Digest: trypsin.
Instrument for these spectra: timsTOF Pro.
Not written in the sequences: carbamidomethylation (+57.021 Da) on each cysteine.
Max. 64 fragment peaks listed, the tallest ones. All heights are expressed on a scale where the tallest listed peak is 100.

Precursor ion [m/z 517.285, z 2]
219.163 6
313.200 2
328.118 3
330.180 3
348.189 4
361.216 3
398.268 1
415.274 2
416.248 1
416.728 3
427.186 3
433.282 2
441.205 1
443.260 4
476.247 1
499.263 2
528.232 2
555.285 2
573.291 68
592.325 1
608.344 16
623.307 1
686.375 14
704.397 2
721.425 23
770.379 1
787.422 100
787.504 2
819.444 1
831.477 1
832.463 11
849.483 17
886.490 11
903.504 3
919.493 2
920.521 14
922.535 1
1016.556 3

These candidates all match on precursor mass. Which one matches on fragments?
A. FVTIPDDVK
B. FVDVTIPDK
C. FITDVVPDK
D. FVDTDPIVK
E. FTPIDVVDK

Chosen: A (FVTIPDDVK).

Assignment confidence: 0.99
Peak labels: y5 = 573.291, y6 = 686.375, y7 = 787.422, y8 = 886.490, b3 = 348.189, y5-H2O = 555.285, b3-H2O = 330.180, b7-H2O = 770.379, int. PDDV = 427.186
Likely interfering peptide: LAQIFQVSK (2+), giving y5 = 608.344, y6 = 721.425, y7 = 849.483, y8 = 920.521